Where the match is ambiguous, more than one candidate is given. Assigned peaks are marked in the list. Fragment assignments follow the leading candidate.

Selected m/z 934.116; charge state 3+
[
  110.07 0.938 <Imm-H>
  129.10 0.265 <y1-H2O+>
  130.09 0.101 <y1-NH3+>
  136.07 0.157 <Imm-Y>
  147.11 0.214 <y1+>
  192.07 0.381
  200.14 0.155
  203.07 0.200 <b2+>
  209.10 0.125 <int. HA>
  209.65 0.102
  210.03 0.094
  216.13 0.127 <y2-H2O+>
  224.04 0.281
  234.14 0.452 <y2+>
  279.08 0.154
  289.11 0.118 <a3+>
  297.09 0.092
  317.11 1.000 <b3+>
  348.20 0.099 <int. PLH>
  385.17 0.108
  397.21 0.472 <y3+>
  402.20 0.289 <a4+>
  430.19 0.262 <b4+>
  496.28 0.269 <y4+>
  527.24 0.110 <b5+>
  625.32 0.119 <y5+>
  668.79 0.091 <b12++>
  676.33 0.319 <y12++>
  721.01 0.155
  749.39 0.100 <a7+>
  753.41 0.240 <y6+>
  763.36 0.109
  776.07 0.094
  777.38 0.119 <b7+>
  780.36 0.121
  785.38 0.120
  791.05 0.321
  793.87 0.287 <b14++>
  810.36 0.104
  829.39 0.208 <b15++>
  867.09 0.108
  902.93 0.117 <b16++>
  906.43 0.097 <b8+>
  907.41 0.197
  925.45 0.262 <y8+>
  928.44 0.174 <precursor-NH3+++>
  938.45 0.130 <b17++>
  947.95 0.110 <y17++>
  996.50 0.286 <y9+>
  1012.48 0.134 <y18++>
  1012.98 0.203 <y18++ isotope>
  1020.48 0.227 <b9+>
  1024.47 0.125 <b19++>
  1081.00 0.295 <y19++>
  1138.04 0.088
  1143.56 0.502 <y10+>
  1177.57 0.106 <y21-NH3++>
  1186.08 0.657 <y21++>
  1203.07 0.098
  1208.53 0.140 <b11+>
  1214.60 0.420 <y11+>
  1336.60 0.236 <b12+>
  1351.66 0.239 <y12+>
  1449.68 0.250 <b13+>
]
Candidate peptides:
1. SDNLPLHENGMQIHAFAGDKEVYSK | 99%
Molecular formula: C122H186N34O40S
Calculated monoisotopic mass: 2799.3286 Da
Matched intensity: 80%
Neutral mass: 2799.326 Da
Order not shown by the fragments: S1-D2, G10-M11, G18-D19

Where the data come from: The proteins had been digested by trypsin. The experiment used Q Exactive HF as its mass spectrometer.